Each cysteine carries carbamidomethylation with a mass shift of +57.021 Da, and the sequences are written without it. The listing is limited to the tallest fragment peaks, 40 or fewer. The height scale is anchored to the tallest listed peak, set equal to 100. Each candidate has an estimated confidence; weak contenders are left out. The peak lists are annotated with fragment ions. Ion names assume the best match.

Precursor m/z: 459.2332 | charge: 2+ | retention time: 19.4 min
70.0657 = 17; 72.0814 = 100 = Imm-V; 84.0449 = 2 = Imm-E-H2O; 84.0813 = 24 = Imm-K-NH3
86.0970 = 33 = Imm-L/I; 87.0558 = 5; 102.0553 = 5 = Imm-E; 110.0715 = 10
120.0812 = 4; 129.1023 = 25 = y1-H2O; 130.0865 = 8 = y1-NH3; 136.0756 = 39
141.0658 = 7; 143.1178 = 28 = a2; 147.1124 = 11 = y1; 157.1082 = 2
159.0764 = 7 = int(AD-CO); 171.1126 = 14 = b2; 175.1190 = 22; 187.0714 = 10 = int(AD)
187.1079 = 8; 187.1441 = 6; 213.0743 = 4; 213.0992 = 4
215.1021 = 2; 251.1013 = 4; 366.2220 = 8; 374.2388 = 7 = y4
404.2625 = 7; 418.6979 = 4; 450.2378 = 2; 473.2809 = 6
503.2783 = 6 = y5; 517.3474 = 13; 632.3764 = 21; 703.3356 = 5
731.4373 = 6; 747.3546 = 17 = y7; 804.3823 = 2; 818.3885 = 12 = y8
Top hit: VADEEGGLK
Match confidence: very high, 99%
PTMs: none
Chemical formula: C38H64N10O16
Precursor mass error: +1.8 ppm
Bond coverage: 5 of 8
From protein: Saccharopine dehydrogenase NADP binding domain-containing protein (DPMN_088343, A0A9D4KTX7)
Residues: 28-36
Precursor neutral mass: 916.452 Da
Stretches of unproven order: D3-E4, G6-L8

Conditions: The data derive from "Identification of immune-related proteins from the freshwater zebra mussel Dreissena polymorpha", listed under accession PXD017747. The sample is from Dreissena polymorpha. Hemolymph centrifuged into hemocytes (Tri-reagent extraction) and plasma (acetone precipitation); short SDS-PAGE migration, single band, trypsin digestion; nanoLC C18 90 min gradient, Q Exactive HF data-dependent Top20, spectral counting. Proteins were digested with trypsin. Instrument | Q Exactive HF.